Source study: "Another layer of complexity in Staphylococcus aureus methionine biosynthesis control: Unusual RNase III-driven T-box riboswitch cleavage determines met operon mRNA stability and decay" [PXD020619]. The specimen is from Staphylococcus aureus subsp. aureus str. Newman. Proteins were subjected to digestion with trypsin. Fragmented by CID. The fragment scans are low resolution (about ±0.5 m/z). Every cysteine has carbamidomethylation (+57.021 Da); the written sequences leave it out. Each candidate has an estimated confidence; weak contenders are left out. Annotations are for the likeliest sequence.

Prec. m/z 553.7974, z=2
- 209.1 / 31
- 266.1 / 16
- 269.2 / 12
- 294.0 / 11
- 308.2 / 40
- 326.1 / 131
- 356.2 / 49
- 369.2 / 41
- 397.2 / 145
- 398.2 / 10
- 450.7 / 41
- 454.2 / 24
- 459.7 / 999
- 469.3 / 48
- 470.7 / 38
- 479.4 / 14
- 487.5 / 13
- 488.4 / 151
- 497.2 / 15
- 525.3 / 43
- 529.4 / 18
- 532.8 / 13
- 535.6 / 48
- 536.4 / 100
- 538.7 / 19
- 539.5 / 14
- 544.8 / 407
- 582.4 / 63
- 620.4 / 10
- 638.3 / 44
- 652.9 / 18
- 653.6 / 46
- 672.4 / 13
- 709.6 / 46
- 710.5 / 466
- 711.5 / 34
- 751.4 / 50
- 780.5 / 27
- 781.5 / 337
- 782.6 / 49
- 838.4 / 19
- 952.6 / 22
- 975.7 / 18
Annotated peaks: y3 +GGK[Label:13C(6)15N(2)] (269.2), y4 +S (356.2), y5 +I (469.3), y6 +I (582.4), y7 +A (653.6), y8 +G (710.5), y9 +A (781.5), y10(2+) +H (459.7), y11(2+) +G (488.4), b3 +MGH (326.1), b4 +A (397.2), b5 +G (454.2), b6 +A (525.3), b7 +I (638.3), b8 +I (751.4), b11 +SGG (952.6), b3-H2O (308.2), a4 (369.2), p-H2O(2+) (544.8), b4 isotope (398.2), y8 isotope (711.5), y9 isotope (782.6)
Assignment: MGHAGAIISGGK[Label:13C(6)15N(2)]
Conf.: confident, 99%
Lower-ranked matches: none
Chemical formula: C40[13C]6H79N13[15N]2O14S
Theoretical neutral mass: 1105.5794 Da
Error: +0.8 ppm
Share of listed intensity explained: 86%
Bonds covered: 10 of 11
From protein: Succinate--CoA ligase [ADP-forming] subunit alpha (sucD, P66866)
Protein positions: 245-256
Organism: Staphylococcus aureus
Residues whose order the peaks leave open: none